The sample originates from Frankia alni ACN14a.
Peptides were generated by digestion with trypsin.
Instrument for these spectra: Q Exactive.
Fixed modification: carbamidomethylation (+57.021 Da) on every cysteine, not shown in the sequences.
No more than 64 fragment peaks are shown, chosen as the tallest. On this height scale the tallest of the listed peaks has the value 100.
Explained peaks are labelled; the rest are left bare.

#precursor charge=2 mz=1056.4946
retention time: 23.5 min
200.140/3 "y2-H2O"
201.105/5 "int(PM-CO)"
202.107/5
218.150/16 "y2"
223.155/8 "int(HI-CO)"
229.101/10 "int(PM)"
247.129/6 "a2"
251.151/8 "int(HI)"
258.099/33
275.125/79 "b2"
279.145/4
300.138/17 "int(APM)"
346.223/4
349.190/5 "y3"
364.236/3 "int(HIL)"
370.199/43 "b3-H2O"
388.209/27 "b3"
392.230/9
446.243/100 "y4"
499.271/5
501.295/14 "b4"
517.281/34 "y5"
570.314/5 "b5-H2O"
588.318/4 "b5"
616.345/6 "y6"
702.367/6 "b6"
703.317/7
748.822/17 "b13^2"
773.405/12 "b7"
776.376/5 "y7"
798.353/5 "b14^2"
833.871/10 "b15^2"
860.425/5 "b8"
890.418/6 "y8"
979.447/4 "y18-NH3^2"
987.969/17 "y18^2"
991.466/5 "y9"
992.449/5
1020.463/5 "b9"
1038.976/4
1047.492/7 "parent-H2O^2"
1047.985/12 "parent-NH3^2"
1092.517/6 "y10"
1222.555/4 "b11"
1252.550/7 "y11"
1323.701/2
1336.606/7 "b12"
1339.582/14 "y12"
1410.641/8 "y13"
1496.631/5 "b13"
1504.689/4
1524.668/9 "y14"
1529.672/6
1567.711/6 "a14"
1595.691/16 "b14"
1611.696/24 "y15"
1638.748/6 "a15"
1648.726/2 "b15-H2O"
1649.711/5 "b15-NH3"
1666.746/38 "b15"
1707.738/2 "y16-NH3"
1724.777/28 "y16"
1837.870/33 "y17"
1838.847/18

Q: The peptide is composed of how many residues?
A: It contains 19 residues.

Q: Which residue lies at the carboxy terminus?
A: K, that is, lysine.

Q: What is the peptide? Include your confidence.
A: {"HHILSNASCTTNCVAPMAK": "high"}

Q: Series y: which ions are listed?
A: y2, y3, y4, y5, y6, y7, y8, y9, y10, y11, y12, y13, y14, y15, y16, y17 and y18.